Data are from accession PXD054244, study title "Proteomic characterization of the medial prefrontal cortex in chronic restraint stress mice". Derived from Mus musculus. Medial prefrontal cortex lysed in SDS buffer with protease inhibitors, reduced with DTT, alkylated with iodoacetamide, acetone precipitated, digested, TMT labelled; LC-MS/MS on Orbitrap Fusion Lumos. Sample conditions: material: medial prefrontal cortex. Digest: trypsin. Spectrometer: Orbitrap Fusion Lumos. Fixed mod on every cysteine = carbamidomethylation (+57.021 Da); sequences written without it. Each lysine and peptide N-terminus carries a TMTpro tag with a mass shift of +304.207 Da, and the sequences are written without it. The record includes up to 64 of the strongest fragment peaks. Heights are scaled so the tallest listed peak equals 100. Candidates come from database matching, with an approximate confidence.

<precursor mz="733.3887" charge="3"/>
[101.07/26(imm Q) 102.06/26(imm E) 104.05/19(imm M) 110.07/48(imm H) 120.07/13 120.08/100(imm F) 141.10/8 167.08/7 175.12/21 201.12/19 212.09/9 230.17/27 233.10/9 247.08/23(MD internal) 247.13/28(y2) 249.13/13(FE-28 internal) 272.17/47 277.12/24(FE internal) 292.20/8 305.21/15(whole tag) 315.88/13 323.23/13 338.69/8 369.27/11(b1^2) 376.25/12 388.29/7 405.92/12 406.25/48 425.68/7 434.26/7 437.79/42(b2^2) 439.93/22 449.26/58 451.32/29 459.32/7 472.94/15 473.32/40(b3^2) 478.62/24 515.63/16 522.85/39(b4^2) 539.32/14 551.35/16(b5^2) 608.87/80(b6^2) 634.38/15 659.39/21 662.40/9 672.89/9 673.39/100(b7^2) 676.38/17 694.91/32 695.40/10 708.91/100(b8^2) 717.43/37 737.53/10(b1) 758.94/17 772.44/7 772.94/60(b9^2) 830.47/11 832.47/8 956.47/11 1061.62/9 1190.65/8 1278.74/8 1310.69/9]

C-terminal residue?
It is leucine or isoleucine (L/I).

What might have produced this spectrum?
KHAVGDEAQFEMDI (near certain)

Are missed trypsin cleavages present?
The peptide has 1, after K1.

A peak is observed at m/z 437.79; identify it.
That peak, m/z 437.79, is b2^2: the first 2 residues (KH), charge 2+.